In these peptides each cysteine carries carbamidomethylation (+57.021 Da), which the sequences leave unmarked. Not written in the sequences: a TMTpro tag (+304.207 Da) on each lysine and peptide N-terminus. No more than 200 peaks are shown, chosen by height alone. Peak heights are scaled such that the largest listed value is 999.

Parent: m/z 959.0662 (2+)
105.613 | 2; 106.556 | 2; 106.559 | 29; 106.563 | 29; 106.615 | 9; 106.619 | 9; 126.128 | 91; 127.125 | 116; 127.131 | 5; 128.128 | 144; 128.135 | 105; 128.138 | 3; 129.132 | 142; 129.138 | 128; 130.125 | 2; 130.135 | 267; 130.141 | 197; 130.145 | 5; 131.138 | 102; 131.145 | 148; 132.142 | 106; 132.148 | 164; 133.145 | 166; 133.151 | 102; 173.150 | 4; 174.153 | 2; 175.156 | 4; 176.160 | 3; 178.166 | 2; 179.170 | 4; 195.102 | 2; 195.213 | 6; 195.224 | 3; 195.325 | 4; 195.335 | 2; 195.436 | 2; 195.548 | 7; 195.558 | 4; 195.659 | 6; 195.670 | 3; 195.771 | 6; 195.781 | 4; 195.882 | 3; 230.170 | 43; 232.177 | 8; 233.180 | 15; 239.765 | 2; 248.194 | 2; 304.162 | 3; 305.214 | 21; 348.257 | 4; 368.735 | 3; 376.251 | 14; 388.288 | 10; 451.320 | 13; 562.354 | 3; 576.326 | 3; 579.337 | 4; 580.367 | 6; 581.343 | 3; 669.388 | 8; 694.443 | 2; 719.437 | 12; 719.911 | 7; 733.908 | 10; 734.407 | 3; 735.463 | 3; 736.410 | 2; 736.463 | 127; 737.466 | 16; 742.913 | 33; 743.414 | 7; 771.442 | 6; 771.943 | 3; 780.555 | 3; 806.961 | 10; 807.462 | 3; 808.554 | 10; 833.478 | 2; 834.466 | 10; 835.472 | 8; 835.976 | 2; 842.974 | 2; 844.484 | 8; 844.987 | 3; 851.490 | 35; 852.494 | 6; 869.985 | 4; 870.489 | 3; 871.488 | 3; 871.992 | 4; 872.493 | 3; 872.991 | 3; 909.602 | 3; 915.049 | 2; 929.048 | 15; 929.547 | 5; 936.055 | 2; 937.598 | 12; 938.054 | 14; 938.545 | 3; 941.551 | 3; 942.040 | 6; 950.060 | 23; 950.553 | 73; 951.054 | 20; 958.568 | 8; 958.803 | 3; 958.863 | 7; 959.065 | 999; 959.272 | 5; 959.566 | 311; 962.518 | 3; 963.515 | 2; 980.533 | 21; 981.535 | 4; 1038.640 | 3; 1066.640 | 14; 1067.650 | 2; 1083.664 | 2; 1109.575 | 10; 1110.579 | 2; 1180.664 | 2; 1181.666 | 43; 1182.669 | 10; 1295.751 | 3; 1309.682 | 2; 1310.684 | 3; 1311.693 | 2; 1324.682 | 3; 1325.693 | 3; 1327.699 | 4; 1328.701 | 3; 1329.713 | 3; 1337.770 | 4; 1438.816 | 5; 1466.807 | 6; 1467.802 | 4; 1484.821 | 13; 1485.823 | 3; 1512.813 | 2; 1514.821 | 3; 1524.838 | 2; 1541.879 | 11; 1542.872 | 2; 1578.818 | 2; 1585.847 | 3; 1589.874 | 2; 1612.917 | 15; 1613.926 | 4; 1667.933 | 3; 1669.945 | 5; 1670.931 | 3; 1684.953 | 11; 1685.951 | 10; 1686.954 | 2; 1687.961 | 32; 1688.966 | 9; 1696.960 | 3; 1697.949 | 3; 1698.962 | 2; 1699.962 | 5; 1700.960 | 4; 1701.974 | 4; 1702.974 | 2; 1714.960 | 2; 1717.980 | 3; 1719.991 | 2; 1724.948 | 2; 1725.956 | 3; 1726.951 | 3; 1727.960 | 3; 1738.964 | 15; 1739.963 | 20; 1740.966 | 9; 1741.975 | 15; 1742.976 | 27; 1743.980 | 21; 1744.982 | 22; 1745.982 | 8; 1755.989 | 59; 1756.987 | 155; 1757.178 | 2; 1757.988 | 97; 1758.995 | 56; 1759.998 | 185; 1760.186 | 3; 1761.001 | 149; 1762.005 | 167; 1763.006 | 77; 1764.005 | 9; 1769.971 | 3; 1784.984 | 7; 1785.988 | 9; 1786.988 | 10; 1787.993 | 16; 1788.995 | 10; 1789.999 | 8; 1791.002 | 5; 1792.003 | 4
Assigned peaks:
  451.320 y1
  580.367 y2
  736.463 y3
  851.490 y4
  980.533 y5
  1109.575 y6
  1541.879 y7
  771.442 y7^2
  376.251 b1
  808.554 b2
  937.598 b3
  1066.640 b4
  1181.666 b5
  1337.770 b6
  669.388 b6^2
  1466.807 b7
  733.908 b7^2
  562.354 y2-H2O
  719.437 y3-NH3
  833.478 y4-H2O
  834.466 y4-NH3
  962.518 y5-H2O
  1524.838 y7-NH3
  348.257 a1
  780.555 a2
  909.602 a3
  1038.640 a4
  1438.816 a7
  950.060 prec-H2O^2
  950.553 prec-NH3^2
  959.065 prec^2
  305.214 whole tag
  126.128 tag reporter
  127.125 tag reporter
  127.131 tag reporter
  128.128 tag reporter
  128.135 tag reporter
  128.138 tag reporter
  129.132 tag reporter
  129.138 tag reporter
  130.135 tag reporter
  130.141 tag reporter
  130.145 tag reporter
  131.138 tag reporter
  131.145 tag reporter
  132.142 tag reporter
  132.148 tag reporter
  133.145 tag reporter
  133.151 tag reporter
  734.407 b7^2 iso1
  737.466 y3 iso1
  771.943 y7^2 iso1
  835.472 y4-NH3 iso1
  852.494 y4 iso1
  951.054 prec-NH3^2 iso1
  959.566 prec^2 iso1
  963.515 y5-H2O iso1
  981.535 y5 iso1
  1067.650 b4 iso1
  1110.579 y6 iso1
  1182.669 b5 iso1
  1467.802 b7 iso1
  1542.872 y7 iso1
Possible identities: {"AKEEDREK": 0.99}
Elemental formula: C64[13C]21H144N16[15N]6O26
Monoisotopic mass: 1916.1149 Da
Error: +1.5 ppm
Intensity explained: 69%
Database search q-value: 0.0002
Protein: Calpastatin (CAST, P20810)
Position in protein: 462-469
Protein's organism: Homo sapiens
Precursor neutral mass: 1916.118 Da

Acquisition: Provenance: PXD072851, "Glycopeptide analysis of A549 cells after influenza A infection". Host proteins cross-linked to influenza A haemagglutinin were knocked down by siRNA in A549 cells, and the effect on the host proteome and on haemagglutinin glycosylation after infection was measured. Full proteome and glycopeptide-enriched samples were TMT-labelled, pooled and pre-fractionated before LC-MS/MS; these runs are full-proteome fractions of one TMT set. Recorded for this sample: organism: Homo sapiens; influenza A virus; strain: A549; material: cells; fraction: F14. Proteolytic enzyme: trypsin. Frag. method: HCD.